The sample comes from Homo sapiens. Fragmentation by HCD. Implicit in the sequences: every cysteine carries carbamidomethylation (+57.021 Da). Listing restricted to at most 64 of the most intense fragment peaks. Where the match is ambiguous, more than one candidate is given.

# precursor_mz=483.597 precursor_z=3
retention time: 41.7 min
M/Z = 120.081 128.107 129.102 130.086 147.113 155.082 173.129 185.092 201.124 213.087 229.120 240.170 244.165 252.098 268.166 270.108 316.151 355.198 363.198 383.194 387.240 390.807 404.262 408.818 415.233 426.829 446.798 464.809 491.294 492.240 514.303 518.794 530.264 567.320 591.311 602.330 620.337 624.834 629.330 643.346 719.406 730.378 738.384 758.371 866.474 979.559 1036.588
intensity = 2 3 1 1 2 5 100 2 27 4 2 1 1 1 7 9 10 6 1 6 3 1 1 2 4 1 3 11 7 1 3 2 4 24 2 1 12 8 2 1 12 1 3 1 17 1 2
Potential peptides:
1. SLDPGLFVESTRK (0.99)
Mods: none
Chemical formula: C64H105N17O21
Intensity explained: 86%
From protein: Max-like protein X (MLX, Q9UH92)
Residues: 77-89
Order not shown by the fragments: S1-L2, T11-R12
Fragment matches: y1 at 147.113 | y3 at 404.262 | y4 at 491.294 | y5 at 620.337 | y6 at 719.406 | y7 at 866.474 | y8 at 979.559 | y9 at 1036.588 | y9^2 at 518.794 | y10^2 at 567.320 | y11^2 at 624.834 | b2 at 201.124 | b3 at 316.151 | b7 at 730.378 | y1-H2O at 129.102 | y1-NH3 at 130.086 | y3-NH3 at 387.240 | y5-H2O at 602.330 | a2 at 173.129 | PG internal at 155.082 | DP-CO internal at 185.092 | DP internal at 213.087 | LD internal at 229.120 | PGL internal at 268.166 | DPG internal at 270.108 | LDPG internal at 383.194 | PGLF internal at 415.233 | PGLFV internal at 514.303 | PGLFVE internal at 643.346 | F immonium at 120.081